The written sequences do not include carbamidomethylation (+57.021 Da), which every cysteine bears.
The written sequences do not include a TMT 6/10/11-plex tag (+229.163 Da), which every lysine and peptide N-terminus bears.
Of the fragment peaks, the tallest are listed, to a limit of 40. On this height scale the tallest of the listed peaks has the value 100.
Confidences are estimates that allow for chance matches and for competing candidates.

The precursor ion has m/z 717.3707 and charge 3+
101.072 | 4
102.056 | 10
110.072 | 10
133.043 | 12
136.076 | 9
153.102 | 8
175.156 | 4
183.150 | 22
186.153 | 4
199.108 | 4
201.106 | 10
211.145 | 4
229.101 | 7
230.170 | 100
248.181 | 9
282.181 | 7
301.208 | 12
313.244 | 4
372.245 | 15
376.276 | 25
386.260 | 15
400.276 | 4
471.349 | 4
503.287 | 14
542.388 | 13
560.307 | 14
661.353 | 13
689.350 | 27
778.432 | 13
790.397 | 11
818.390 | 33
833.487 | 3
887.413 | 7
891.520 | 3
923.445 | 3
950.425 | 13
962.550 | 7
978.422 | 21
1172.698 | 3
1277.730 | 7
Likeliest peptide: AAMGEECPIAIKPMSS
Assignment confidence: high
Theoretical neutral mass: 2149.0987 Da
Intensity explained: 67%
Bonds covered: 10 of 15
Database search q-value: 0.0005
Precursor neutral mass: 2149.090 Da
Specificity: one end was not made by the enzyme
Order not shown by the fragments: P8-I9, K12-S16
Ions assigned:
imm E 102.056
imm C(cam) 133.043
intact tag 230.170
internal-PIA 282.181
b1 301.208
b2 372.245
b3 503.287
internal-AIK 542.388
b4 560.307
a5 661.353
b5 689.350
y5 778.432
a6 790.397
b6 818.390
y6 891.520
a7 950.425
y7 962.550
b7 978.422
y9 1172.698

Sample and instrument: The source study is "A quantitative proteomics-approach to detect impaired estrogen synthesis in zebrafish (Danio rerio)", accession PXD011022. The sample originates from Danio rerio. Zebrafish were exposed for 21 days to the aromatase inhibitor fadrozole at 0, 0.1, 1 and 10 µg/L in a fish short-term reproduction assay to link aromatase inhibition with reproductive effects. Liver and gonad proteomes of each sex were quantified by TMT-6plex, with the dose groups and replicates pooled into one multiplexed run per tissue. Sample conditions: material: testis; time: 21 days exposure. The protein sample was treated with trypsin for digestion. Acquired on Q Exactive.